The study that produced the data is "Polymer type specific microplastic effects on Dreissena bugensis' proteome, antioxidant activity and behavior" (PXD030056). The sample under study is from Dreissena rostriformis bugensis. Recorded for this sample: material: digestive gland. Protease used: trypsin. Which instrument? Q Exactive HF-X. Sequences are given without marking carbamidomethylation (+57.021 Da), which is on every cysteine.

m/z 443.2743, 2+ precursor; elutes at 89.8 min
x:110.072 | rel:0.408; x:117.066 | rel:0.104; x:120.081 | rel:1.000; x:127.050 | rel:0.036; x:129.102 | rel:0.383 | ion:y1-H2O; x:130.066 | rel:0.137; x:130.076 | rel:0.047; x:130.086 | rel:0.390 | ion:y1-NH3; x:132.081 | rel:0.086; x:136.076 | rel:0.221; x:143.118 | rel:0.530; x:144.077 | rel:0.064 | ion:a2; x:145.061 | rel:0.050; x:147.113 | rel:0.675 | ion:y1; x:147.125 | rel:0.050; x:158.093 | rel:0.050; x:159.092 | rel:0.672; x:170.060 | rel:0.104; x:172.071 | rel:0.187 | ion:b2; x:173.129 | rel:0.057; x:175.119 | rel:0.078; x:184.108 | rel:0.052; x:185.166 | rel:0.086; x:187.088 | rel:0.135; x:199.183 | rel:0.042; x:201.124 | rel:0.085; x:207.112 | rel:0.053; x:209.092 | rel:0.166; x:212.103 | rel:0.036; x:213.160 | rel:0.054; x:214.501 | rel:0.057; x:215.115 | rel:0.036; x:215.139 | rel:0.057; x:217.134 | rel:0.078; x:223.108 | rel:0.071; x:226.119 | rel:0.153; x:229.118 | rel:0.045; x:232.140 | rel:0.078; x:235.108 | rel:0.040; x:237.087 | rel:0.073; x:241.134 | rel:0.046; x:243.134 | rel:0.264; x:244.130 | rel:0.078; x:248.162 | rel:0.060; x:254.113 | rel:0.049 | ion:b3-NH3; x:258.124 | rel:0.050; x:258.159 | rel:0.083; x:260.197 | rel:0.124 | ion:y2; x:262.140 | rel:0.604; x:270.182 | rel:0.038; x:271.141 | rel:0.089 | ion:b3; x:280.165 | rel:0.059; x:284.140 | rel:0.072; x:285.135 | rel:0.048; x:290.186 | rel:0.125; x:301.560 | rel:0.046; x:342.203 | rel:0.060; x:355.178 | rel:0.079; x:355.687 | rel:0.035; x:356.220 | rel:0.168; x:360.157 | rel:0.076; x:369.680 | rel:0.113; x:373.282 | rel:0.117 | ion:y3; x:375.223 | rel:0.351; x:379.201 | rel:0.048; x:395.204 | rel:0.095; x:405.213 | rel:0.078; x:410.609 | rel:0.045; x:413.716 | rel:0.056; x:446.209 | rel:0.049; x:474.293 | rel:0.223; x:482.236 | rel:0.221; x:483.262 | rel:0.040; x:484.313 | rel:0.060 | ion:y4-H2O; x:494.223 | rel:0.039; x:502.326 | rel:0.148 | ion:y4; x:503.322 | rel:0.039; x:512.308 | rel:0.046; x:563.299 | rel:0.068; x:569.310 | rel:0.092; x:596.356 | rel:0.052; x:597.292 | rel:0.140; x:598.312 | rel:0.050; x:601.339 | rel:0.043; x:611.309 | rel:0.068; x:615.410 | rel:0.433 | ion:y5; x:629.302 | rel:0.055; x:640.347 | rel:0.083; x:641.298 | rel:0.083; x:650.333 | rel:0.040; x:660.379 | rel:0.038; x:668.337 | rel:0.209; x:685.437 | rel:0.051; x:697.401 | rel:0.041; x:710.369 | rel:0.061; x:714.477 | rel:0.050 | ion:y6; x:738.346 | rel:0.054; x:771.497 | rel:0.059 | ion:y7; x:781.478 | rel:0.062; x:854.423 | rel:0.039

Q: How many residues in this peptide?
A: 8 residues in total.

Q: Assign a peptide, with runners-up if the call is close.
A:
1. NGVLEIIK	99%

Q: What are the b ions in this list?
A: b2 and b3.

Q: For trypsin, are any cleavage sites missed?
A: Missed sites: 0.

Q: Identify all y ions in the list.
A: y1, y2, y3, y4, y5, y6 and y7.